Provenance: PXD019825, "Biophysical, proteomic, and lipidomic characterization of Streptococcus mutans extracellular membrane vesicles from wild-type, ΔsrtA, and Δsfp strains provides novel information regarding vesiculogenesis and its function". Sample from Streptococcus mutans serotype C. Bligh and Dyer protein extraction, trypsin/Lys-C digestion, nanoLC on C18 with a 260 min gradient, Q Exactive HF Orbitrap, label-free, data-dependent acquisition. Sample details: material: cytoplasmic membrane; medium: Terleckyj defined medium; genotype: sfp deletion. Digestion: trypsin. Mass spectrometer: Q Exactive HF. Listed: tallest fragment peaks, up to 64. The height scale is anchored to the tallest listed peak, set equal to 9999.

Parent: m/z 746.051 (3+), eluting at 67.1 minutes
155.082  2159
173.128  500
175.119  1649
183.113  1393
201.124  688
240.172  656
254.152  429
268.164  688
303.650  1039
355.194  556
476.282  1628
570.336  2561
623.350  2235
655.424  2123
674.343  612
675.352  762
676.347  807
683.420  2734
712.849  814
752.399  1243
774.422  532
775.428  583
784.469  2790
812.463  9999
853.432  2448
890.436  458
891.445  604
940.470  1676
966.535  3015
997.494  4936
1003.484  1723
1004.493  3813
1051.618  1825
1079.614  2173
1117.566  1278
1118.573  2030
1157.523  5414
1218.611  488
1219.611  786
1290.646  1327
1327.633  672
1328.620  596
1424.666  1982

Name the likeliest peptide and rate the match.
VRVTNIEPGLC[Carbamidomethyl]GSTEFSTIR - very high

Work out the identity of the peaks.
internal PG at 155.082; internal VT-CO at 173.128; y1 at 175.119; internal VT-H2O at 183.113; internal VT at 201.124; internal PGL at 268.164; y4 at 476.282; b5 at 570.336; y5 at 623.350; a6 at 655.424; b6 at 683.420; y13^2 at 712.849; y6 at 752.399; a7 at 784.469; b7 at 812.463; y7 at 853.432; y8 at 940.470; b9 at 966.535; y9 at 997.494; a10 at 1051.618; b10 at 1079.614; parent^2 at 1118.573; y10 at 1157.523; y12 at 1327.633; y13 at 1424.666

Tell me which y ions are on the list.
y1, y4, y5, y6, y7, y8, y9, y10, y12 and y13.

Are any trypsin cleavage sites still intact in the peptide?
1 skipped, after R2.